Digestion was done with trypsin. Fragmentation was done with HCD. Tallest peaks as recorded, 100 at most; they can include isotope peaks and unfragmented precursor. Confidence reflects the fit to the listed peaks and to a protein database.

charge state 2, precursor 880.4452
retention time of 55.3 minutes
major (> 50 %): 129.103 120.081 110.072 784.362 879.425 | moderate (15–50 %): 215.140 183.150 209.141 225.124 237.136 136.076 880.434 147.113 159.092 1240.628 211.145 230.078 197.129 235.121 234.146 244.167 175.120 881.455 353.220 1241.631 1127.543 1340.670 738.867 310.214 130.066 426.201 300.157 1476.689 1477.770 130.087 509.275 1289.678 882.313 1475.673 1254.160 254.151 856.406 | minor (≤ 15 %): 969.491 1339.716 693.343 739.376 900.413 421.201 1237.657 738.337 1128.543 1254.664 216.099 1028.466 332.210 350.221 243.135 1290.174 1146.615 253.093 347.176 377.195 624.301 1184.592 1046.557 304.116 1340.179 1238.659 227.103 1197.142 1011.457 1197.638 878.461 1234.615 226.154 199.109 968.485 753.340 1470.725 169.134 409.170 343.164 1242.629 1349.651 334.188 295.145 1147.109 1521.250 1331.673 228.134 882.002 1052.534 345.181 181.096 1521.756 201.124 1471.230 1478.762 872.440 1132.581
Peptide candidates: {"WPHVIVQFEDFQSK": 0.99}
Mods: none; Theoretical neutral mass: 1758.8730 Da; Mass error: +1.6 ppm; Matched intensity: 31%
Fragment matches:
y1-18: 129.103
imm F: 120.081
imm H: 110.072
y1: 147.113
imm W: 159.092
y10: 1240.628
y2: 234.146
y10 isotope: 1241.631
y9: 1127.543
y1-17: 130.087
y4: 509.275
y7: 900.413
b3: 421.201
y9 isotope: 1128.543
y8: 1028.466
internal-HVI: 350.221
y5: 624.301
y6: 753.340
y10 2nd isotope: 1242.629
internal-PHV: 334.188
y3-17: 345.181